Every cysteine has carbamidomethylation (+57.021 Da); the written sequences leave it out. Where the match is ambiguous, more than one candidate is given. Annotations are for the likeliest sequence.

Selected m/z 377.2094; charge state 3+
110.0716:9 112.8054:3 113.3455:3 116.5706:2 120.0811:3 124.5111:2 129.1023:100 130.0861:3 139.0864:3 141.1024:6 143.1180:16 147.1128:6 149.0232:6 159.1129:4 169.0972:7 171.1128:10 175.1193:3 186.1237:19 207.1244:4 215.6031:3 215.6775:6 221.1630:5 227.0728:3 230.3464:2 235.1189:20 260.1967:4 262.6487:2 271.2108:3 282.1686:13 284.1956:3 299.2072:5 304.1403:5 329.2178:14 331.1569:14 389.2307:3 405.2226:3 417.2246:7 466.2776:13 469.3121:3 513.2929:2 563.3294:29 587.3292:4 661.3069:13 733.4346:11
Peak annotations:
147.11,y1+ +K
260.20,y2+ +I
661.31,y5+ +PHS[+79.9663]
331.16,y5++
186.12,b2+ +GK
299.21,b3+ +I
469.31,b5+ +GL
129.10,y1-H2O+
130.09,y1-NH3+
329.22,y3-H3PO4+
466.28,y4-H3PO4+
563.33,y5-H3PO4+
282.17,y5-H3PO4++
733.43,y7-H3PO4+
169.10,b2-NH3+
141.10,b3-H2O++
271.21,a3+
143.12,int. IG-CO
171.11,int. IG
207.12,int. PH-CO
235.12,int. PH
284.20,int. IGL
405.22,int. GLPH
110.07,imm. H
Top candidate: GKIGLPHS[+79.9663]IK - confident
Formula: C48H85N14O15P; Explained intensity: 82%; Protein match: RNA-binding protein 39 (RBM39, Q14498); Residues: 110-119; Observed mass: 1128.606 Da

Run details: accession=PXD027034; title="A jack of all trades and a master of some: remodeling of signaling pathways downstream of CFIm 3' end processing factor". The sample originates from Homo sapiens. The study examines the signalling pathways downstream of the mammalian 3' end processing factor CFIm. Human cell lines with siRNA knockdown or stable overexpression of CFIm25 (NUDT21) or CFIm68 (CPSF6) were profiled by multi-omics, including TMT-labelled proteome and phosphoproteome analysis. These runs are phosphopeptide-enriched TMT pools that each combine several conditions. Sample details: material: cultured cells (cell line). Source instrument: Q Exactive HF.